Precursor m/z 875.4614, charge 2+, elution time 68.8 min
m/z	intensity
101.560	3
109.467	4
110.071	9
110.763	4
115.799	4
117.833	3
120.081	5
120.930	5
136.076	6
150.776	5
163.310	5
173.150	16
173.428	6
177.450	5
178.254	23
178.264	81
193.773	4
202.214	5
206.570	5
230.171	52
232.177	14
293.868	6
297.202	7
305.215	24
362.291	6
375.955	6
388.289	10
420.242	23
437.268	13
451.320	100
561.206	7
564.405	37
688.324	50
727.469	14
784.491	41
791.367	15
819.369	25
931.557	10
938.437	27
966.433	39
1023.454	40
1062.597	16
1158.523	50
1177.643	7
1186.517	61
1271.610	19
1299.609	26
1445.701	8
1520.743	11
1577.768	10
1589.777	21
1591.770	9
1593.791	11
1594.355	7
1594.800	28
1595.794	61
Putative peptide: [TMTpro]-DH[Oxidation]DMFGYIK[TMTpro]
Reliability: 98%
Monoisotopic mass: 1748.9053 Da; Error: +1.7 ppm; Bonds covered: 7 of 8; Organism: Mus musculus
Fragment ions: 110.071 = immonium H | 120.081 = immonium F | 136.076 = immonium Y | 305.215 = whole tag | 420.242 = b1 | 451.320 = y1 | 564.405 = y2 | 688.324 = b3 | 727.469 = y3 | 784.491 = y4 | 791.367 = a4 | 819.369 = b4 | 931.557 = y5 | 938.437 = a5 | 966.433 = b5 | 1023.454 = b6 | 1062.597 = y6 | 1158.523 = a7 | 1186.517 = b7 | 1271.610 = a8 | 1299.609 = b8

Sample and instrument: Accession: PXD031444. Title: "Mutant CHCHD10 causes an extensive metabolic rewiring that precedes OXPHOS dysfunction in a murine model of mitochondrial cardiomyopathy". The sample material stems from Mus musculus. Sample details: material: heart. Proteins were proteolysed with trypsin. Fragmentation by HCD; spectra measured on Orbitrap Fusion Lumos.